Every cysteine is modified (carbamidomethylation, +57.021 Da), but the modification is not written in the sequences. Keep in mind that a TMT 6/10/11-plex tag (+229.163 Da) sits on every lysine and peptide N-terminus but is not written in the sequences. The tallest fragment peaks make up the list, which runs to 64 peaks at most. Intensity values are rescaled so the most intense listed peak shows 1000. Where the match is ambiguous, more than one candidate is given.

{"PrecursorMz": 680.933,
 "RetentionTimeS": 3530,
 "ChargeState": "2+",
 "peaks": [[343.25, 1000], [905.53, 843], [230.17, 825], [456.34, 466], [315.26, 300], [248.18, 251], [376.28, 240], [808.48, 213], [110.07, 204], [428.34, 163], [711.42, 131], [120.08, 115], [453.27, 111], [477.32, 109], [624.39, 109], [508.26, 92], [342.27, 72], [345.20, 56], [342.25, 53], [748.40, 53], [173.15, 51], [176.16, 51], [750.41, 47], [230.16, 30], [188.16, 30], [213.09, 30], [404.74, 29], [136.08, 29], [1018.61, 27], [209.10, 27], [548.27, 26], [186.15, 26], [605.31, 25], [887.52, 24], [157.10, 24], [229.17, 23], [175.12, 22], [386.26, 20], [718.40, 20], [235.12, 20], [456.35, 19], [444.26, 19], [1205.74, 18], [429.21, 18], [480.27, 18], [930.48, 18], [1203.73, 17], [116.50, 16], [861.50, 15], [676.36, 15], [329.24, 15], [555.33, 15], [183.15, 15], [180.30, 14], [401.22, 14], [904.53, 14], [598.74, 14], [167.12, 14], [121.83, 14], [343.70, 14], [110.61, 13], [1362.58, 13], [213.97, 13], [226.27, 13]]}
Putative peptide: LIPPSFTK
Match confidence: 50%
Close rivals: IIPPSFTK (confidence 50%)
Leucine and isoleucine cannot be told apart here.
Assignments under the best match: 120.08 immonium F, 230.17 intact tag, 315.26 a1, 343.25 b1, 376.28 y1, 404.74 y5^2+, 428.34 a2, 429.21 int PPSF, 444.26 y6-18^2+, 453.27 y6^2+, 456.34 b2, 477.32 y2, 624.39 y3, 711.42 y4, 808.48 y5, 887.52 y6-18, 905.53 y6, 1018.61 y7

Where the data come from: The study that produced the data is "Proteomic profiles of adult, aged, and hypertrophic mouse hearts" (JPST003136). Taxon: Mus musculus. Conditions of this sample: strain: C57BL/6J; material: heart left ventricle. Cleaved with trypsin. The mass spectrometer used was Q Exactive, with HCD as the fragmentation method.